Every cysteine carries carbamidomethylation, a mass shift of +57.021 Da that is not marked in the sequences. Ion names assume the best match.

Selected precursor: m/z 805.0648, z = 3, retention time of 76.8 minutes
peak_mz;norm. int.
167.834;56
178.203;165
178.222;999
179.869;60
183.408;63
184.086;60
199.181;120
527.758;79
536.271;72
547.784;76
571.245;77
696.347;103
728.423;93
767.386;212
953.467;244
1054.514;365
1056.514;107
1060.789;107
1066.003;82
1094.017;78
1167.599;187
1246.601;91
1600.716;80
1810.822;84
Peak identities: 1054.51 [y7], 953.47 [y6], 767.39 [y5], 1167.60 [y8], 199.18 [a2], 696.35 [y4], 1246.60 [b12], 527.76 [y7++], 1094.02 [y18++]
ID: LLGPGVNYSGCQITWAK(gg)FCK [85%]
Modifications: a diglycine remnant of ubiquitin on K17 | Elemental formula: C108H165N29O30S2 | Explained intensity: 40% | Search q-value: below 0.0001 | Source protein: Signal transducer and activator of transcription 3 (STAT3, P40763) | Organism: Homo sapiens

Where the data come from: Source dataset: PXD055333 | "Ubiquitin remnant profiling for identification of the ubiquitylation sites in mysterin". Sampled organism(s): Homo sapiens. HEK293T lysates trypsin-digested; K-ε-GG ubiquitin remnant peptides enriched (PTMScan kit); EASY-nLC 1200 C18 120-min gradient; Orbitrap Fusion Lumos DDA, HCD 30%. Experimental condition: strain: HEK293T; material: cells; genotype: mysterin wild type overexpression; extract: K-ε-GG ubiquitin remnant peptide enrichment. Digestion: trypsin. For these measurements the instrument was Orbitrap Fusion Lumos and fragmentation was done by HCD.